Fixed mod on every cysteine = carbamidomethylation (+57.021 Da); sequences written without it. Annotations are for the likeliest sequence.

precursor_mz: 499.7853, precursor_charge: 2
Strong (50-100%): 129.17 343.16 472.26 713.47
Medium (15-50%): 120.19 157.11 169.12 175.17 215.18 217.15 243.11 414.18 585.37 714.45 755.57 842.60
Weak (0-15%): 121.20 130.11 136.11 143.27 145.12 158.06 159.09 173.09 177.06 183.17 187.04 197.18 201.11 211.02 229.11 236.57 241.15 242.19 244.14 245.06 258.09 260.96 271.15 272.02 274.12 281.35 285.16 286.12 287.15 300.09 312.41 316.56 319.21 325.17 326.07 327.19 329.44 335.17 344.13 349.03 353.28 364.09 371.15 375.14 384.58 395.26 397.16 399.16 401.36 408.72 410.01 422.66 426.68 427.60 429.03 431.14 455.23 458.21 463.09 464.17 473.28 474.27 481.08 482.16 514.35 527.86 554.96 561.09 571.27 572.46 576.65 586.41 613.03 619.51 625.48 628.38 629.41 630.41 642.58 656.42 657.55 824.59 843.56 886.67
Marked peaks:
y1 175.17
y4 472.26
y5 585.37
y6 656.42
y7 713.47
y8 842.60
b1 157.11
b2 286.12
b3 343.16
b4 414.18
y2-NH3 271.15
y4-NH3 455.23
b3-H2O 325.17
a1 129.17
a2 258.09
y4 isotope 473.28
y5 isotope 586.41
y6 isotope 657.55
y7 isotope 714.45
y8 isotope 843.56
ID: [Carbamyl]-LEGALPSLR, probability 45% or [Carbamyl]-IEGALPSLR, probability 45%
I/L variants: identical fragment masses.
Neutral mass: 997.556 Da

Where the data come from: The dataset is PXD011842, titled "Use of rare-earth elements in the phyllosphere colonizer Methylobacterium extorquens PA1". The sample originates from Methylorubrum extorquens PA1. The enzyme used for digestion was trypsin. The mass spectrometer used was Orbitrap Fusion, with HCD as the fragmentation method. The fragment scans are low resolution (about ±0.5 m/z).